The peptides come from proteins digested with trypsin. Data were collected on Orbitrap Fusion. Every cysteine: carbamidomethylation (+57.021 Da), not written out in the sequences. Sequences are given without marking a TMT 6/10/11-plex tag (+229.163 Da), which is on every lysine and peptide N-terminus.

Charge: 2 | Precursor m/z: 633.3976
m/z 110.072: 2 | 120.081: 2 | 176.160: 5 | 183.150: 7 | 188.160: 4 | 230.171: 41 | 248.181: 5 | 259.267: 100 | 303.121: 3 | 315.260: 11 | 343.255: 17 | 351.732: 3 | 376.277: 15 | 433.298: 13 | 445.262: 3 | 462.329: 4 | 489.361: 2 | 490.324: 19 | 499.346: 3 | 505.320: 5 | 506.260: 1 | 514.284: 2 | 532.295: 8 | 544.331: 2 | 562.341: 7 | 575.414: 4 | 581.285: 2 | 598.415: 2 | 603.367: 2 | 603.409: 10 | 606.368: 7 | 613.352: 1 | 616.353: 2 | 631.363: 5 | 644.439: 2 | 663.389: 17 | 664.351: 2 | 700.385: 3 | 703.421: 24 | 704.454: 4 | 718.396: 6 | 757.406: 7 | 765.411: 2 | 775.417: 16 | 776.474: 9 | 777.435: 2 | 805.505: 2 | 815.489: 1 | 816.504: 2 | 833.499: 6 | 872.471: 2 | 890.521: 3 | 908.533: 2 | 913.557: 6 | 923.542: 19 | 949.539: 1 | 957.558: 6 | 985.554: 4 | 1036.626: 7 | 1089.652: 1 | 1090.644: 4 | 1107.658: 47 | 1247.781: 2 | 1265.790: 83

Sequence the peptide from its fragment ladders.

Precursor at m/z 633.3976 and 2+, hence neutral mass 1264.781 Da.

y series, read from the C-terminus, starting from water plus a proton (19.018):
y1 376.277: +357.259 = K(+229.16)
y2 433.298: +57.021 = G
y3 562.341: +129.043 = E
y4 663.389: +101.048 = T
y5 776.474: +113.085 = L/I
y6 923.542: +147.068 = F
Step from the last y ion to MH+: 342.25 = L/I with the terminal +229.16

For the b series, read from the N-terminus and start from a proton (1.007):
b1 343.255: +342.248 = L/I with the terminal +229.16
b2 490.324: +147.069 = F
b3 603.409: +113.085 = L/I
b4 704.454: +101.045 = T
b5 833.499: +129.045 = E
b6 890.521: +57.022 = G
Last b ion to MH+ minus water: 357.26 = K(+229.16)

The peptide comes out as LFITEGK, calculated mass 1264.780 Da. The mass differences alone cannot distinguish L from I.

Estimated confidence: 99%
Fragment assignments: p (1265.790) | cleaved tag (230.171) | b2 (490.324) | y6 (923.542) | y4 (663.389) | b1 (343.255) | y1 (376.277) | y2 (433.298) | a1 (315.260) | b3 (603.409) | y5 (776.474) | y3 (562.341) | b5 (833.499) | a2 (462.329) | a3 (575.414) | b4 (704.454) | b6 (890.521) | immonium F (120.081) | y3-H2O (544.331) | a5 (805.505) | b5-H2O (815.489)